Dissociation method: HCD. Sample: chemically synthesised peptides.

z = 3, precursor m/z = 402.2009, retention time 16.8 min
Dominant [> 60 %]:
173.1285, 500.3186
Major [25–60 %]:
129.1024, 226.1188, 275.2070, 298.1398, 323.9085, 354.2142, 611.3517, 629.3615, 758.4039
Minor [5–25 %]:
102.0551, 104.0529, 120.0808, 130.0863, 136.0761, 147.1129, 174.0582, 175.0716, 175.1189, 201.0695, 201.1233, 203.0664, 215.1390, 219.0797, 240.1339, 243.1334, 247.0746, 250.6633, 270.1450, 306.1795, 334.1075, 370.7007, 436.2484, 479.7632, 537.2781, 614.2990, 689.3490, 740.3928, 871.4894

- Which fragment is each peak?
  immonium E = 102.0551, immonium M = 104.0529, y1-H2O = 129.1024, y1-NH3 = 130.0863, y1 = 147.1129, int(SL-CO) = 173.1285, int(DS-CO) = 175.0716, int(SL) = 201.1233, int(DS) = 203.0664, int(LE-CO) = 215.1390, a2 = 219.0797, int(PQ) = 226.1188, int(LE) = 243.1334, b2 = 247.0746, y4 2+ = 250.6633, y2 = 275.2070, y5-H2O 2+ = 306.1795, b3 = 334.1075, int(PQK) = 354.2142, y6-H2O 2+ = 370.7007, y7 2+ = 436.2484, y8 2+ = 479.7632, y4 = 500.3186, y9 2+ = 537.2781, y5-H2O = 611.3517, y5 = 629.3615, y6-H2O = 740.3928, y6 = 758.4039, y7 = 871.4894

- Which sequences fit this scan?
  - MDSLEEPQKK (prob. 0.99)

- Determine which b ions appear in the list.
  b2 and b3.

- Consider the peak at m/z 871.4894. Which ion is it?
  m/z 871.4894 is identified as y7, representing the last 7 residues (LEEPQKK), charge 1+.